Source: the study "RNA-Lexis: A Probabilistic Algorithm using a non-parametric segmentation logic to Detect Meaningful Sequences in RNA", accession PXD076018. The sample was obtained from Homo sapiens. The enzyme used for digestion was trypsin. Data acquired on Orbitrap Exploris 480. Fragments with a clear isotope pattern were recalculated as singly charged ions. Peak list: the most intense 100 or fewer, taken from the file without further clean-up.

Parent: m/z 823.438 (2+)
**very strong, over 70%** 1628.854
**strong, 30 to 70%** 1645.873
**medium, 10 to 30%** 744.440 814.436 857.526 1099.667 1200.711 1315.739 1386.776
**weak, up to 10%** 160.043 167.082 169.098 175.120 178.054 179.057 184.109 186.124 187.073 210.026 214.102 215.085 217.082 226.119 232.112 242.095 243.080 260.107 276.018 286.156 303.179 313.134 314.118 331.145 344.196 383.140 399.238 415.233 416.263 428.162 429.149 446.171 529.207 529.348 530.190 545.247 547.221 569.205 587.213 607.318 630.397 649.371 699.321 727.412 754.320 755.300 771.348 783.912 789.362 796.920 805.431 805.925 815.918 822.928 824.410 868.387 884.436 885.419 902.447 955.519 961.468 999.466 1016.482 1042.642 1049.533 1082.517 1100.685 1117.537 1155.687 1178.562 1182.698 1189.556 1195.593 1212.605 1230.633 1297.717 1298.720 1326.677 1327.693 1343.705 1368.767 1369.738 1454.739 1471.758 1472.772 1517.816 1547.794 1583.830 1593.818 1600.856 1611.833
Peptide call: QMADTGK(cam)LNTLLQR
Estimated probability: 90%
Also possible: none found
Monoisotopic mass: 1644.8617 Da | Cleavages seen: 13 of 13 | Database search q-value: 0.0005 | Source protein: Heterogeneous nuclear ribonucleoprotein U (HNRNPU, Q00839) | Location: 545-558 | Measured neutral mass: 1644.861 Da | Stretches of unproven order: none
Ions assigned: 1645.873 (parent), 814.436 (parent-H2O++), 1386.776 (y12), 1200.711 (y10), 857.526 (y7), 1315.739 (y11), 744.440 (y6), 1099.667 (y9), 1517.816 (y13), 1042.642 (y8), 175.120 (y1), 416.263 (y3), 232.112 (a2), 260.107 (b2), 303.179 (y2), 630.397 (y5), 428.162 (b4-H2O), 331.145 (b3), 885.419 (b8-NH3), 529.348 (y4), 530.190 (b5-NH3), 902.447 (b8), 999.466 (b9-NH3), 446.171 (b4), 314.118 (b3-NH3), 1368.767 (y12-H2O), 429.149 (b4-NH3), 1182.698 (y10-H2O), 1212.605 (b11-H2O), 1343.705 (b12), 242.095 (b2-H2O), 1454.739 (b13-NH3), 243.080 (b2-NH3), 313.134 (b3-H2O), 1297.717 (y11-H2O), 1326.677 (b12-NH3), 789.362 (b7), 771.348 (b7-H2O), 547.221 (b5), 727.412 (y6-NH3), 1471.758 (b13), 1117.537 (b10), 187.073 (int(AD)), 587.213 (b6-NH3), 344.196 (int(TGK(cam))), 529.207 (b5-H2O), 1298.720 (y11-H2O iso1), 399.238 (y3-NH3), 1369.738 (y12-NH3), 1016.482 (b9), 884.436 (b8-H2O), 1472.772 (b13 iso1), 649.371 (y11-H2O++), 217.082 (int(DT))